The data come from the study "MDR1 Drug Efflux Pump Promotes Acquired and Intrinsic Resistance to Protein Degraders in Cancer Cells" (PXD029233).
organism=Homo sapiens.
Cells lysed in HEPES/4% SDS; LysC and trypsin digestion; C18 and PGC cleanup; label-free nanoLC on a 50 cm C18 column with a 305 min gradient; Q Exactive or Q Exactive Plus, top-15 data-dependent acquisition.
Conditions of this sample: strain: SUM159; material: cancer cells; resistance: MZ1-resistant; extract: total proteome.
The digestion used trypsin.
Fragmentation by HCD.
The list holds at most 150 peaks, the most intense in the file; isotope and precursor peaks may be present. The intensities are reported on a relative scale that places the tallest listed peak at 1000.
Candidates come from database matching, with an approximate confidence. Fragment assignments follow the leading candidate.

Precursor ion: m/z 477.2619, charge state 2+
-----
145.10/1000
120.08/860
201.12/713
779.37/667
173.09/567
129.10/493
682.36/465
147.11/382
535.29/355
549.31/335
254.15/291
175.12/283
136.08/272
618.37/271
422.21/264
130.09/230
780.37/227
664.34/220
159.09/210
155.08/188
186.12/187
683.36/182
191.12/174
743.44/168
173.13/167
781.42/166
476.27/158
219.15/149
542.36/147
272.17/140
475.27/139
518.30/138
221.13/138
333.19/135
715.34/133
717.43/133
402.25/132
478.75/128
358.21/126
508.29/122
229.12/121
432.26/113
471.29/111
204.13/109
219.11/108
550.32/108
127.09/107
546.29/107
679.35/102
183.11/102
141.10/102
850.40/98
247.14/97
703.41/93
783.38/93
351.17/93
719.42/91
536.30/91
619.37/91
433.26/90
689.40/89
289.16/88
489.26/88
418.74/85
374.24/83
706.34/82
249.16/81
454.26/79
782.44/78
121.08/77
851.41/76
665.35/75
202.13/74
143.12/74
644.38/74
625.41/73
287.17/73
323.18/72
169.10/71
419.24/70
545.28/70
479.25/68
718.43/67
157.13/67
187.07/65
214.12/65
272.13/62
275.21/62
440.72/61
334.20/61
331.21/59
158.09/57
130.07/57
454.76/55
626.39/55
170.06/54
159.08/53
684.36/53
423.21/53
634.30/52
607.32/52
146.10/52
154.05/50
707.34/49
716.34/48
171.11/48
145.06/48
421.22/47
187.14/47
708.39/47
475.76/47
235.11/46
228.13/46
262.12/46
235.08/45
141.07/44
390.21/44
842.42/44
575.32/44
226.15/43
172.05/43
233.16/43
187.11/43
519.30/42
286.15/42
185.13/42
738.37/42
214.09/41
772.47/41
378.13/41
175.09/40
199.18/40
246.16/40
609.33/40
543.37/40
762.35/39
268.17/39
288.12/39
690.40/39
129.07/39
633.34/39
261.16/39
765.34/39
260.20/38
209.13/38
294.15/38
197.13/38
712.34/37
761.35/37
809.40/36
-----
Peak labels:
- immonium F, 120.08
- immonium F 13C, 121.08
- y1-H2O, 129.10
- y1-NH3, 130.09
- a2, 145.10
- a2 13C, 146.10
- y1, 147.11
- b2-H2O, 155.08
- b2, 173.09
- y2-H2O, 186.12
- y2-NH3, 187.11
- y2, 204.13
- b3-H2O, 254.15
- y3-CH4SO, 287.17
- y3, 351.17
- y4, 422.21
- y4 13C, 423.21
- y5-CH4SO, 471.29
- y5, 535.29
- y5 13C, 536.30
- y6, 682.36
- y6 13C, 683.36
- y6 13C2, 684.36
- y7-CH4SO, 717.43
- y7-CH4SO 13C, 718.43
- y7, 781.42
Top hit: ATVFLAM(+15.99)GK
Estimated confidence: near certain, 99%
Chemical formula: C43H72N10O12S | Calculated monoisotopic mass: 952.5052 Da | Error: +4.3 ppm | Explained intensity: 36% | Bonds covered: 7 of 8 | Observed mass: 952.509 Da | Order taken from the database: A1-T2